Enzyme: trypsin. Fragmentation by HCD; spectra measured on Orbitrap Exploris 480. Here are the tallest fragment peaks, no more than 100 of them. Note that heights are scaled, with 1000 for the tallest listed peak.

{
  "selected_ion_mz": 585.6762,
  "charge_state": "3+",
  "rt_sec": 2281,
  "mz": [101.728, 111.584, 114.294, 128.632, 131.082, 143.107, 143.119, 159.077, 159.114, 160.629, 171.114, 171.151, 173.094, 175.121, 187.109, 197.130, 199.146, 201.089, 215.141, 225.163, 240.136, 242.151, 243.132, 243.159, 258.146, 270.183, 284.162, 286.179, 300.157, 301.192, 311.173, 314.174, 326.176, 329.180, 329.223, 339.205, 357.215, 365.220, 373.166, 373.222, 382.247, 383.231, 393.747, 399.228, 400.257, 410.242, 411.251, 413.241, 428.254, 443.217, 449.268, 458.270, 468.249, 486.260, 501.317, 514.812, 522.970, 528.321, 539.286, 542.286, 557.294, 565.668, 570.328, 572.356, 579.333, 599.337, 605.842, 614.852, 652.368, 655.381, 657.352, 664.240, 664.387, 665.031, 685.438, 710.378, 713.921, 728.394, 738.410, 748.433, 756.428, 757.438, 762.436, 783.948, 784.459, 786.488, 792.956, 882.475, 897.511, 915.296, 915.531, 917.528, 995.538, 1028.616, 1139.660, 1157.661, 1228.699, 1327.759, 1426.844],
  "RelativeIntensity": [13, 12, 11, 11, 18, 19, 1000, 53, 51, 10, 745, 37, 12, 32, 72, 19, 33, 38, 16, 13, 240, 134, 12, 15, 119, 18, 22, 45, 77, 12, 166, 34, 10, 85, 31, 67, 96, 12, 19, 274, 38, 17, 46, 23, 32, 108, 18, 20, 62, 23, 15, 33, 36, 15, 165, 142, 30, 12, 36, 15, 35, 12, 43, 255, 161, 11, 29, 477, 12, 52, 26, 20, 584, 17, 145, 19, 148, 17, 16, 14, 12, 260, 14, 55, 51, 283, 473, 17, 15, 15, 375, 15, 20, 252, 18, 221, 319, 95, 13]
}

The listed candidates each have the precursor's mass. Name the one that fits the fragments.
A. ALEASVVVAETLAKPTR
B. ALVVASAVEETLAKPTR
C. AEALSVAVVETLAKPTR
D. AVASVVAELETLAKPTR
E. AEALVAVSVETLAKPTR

D, peptide AVASVVAELETLAKPTR. In terms of matched b and y ions, the counts are 10 for A, 9 for B, 10 for C, 24 for D and 10 for E.

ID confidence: confident, 99%
Ions assigned: 143.12 a(2), 171.11 b(2), 664.39 y(12)^2+, 614.85 y(11)^2+, 792.96 y(15)^2+, 915.53 y(8), 1228.70 y(11), 786.49 y(7), 373.22 y(3), 757.44 y(14)^2+, 572.36 y(5), 1028.62 y(9), 240.14 internal VAS-H2O, 1157.66 y(10), 311.17 b(4)-H2O, 501.32 y(4), 579.33 y(10)^2+, 713.92 y(13)^2+, 685.44 y(6), 514.81 y(9)^2+, 242.15 b(3), 258.15 internal VAS, 410.24 b(5)-H2O, 357.22 internal VASV, 1327.76 y(12), 300.16 internal VAE, 187.11 internal SV, 428.25 b(5), 783.95 y(15)-H2O^2+, 159.08 internal AS, 655.38 y(12)-H2O^2+, 159.11 internal SV-CO, 393.75 y(7)^2+, 286.18 internal SVV, 570.33 y(10)-H2O^2+, 201.09 internal AE, 171.15 internal VV-CO, 314.17 internal AEL, 199.15 internal VV, 458.27 y(8)^2+, 400.26 a(5), 175.12 y(1), 605.84 y(11)-H2O^2+, 443.22 internal AELE, 399.23 internal VVAE, 413.24 internal VAEL, 197.13 internal TL-H2O, 131.08 internal AS-CO, 270.18 internal VVA, 215.14 internal TL, 449.27 y(8)-H2O^2+, 748.43 y(14)-H2O^2+, 1426.84 y(13), 173.09 internal AE-CO